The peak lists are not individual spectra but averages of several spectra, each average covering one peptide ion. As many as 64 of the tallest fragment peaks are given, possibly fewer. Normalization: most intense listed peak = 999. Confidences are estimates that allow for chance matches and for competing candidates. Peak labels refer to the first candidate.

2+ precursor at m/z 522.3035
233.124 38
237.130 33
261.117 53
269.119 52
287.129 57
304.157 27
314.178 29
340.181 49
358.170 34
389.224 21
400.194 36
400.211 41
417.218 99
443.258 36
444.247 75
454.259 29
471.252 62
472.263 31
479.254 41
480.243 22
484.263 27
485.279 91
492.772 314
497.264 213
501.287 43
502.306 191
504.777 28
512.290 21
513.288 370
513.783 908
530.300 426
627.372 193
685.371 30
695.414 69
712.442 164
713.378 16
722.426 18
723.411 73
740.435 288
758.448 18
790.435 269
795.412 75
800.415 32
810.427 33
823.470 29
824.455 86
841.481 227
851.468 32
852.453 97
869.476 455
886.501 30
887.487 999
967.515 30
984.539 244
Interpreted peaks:
304.157 → y2 +ER
790.435 → y6
887.487 → y7 +P
444.247 → y7++
417.218 → b3 +RPY
530.300 → b4 +I
314.178 → b5++ +P
740.435 → b6 +L
869.476 → b7 +E
287.129 → y2-NH3
400.211 → y3-NH3
497.264 → y4-NH3
237.130 → b2-NH3
400.194 → b3-NH3
512.290 → b4-H2O
722.426 → b6-H2O
723.411 → b6-NH3
851.468 → b7-H2O
852.453 → b7-NH3
389.224 → a3
502.306 → a4
712.442 → a6
841.481 → a7
513.288 → precursor-H2O++
513.783 → precursor-NH3++
233.124 → int PY-CO
261.117 → int PY
340.181 → int PLE
471.252 → int PYIP
713.378 → int PYIPLE
472.263 → int PYIP M+1
Interpretation: RPYIPLER (very strong)
Mods: none
Chemical formula: C48H78N14O12
Calculated monoisotopic mass: 1042.5924 Da
Backbone bonds with an ion: 7 of 7
From protein: ATP synthase subunit gamma, chloroplastic (P0C1M0)
Location: 165-172
Species: Zea mays

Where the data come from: The sample was sourced from Zea mays. Fragmentation technique: CID.